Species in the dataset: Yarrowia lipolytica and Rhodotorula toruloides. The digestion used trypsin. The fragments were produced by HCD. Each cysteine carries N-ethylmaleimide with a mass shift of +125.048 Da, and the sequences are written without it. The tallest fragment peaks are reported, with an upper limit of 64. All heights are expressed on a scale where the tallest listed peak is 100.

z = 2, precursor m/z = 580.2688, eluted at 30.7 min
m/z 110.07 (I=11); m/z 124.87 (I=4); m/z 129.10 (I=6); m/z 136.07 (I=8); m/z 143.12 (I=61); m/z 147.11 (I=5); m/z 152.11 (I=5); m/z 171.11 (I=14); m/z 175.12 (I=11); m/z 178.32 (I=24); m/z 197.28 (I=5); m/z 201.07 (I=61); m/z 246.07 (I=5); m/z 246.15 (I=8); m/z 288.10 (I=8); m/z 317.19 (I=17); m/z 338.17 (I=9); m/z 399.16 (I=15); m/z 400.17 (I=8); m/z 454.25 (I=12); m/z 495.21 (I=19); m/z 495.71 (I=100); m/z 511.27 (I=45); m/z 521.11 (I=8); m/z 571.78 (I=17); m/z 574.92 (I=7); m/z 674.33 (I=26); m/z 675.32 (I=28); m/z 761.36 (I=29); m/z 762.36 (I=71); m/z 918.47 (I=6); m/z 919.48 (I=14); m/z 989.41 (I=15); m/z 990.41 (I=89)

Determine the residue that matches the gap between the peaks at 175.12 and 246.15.
A difference of 71.03 is observed; it matches alanine (A), residue mass 71.04.

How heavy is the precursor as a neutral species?
With 1.00728 as the proton mass, (m/z − 1.00728) × 2 = 1158.523 Da.

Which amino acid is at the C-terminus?
R, that is, arginine.

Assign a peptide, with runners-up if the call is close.
GLCSYGHAAR (very high)

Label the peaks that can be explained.
110.07 -> immonium H; 136.07 -> immonium Y; 143.12 -> a2; 171.11 -> b2; 175.12 -> y1; 246.15 -> y2; 317.19 -> y3; 399.16 -> b3; 454.25 -> y4; 495.21 -> y8^2; 511.27 -> y5; 674.33 -> y6; 761.36 -> y7; 989.41 -> y8

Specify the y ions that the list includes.
y1, y2, y3, y4, y5, y6, y7 and y8.

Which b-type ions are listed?
b2 and b3.